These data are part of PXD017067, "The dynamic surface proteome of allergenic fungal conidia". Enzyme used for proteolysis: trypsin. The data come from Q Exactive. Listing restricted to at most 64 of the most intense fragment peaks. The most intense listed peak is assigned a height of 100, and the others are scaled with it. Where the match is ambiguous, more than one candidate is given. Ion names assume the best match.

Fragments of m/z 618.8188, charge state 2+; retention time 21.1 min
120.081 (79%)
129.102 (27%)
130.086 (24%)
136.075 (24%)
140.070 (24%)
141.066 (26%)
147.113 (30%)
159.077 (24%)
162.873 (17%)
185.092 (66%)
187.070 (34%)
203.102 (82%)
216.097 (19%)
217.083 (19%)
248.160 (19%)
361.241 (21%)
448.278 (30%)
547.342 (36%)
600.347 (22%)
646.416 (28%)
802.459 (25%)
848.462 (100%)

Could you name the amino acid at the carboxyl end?
Lysine, K.

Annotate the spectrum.
y1 (147.113), y2 (248.160), y3 (361.241), y4 (448.278), y5 (547.342), y6 (646.416), y8 (848.462), b2 (187.070), y1-H2O (129.102), y1-NH3 (130.086), a2 (159.077), internal TT-H2O (185.092), internal TT (203.102), internal DT (217.083)

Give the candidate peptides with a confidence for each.
ADTTSDVVSLTK
Confidence: 99%

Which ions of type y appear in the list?
y1, y2, y3, y4, y5, y6 and y8.

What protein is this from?
Protein disulfide-isomerase (AFUA_2G06150, Q4WH99, Aspergillus fumigatus), residues 24 to 35.

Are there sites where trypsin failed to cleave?
The peptide contains none.

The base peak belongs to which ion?
m/z 848.462 corresponds to y8, i.e. the last 8 residues (SDVVSLTK), charge 1+.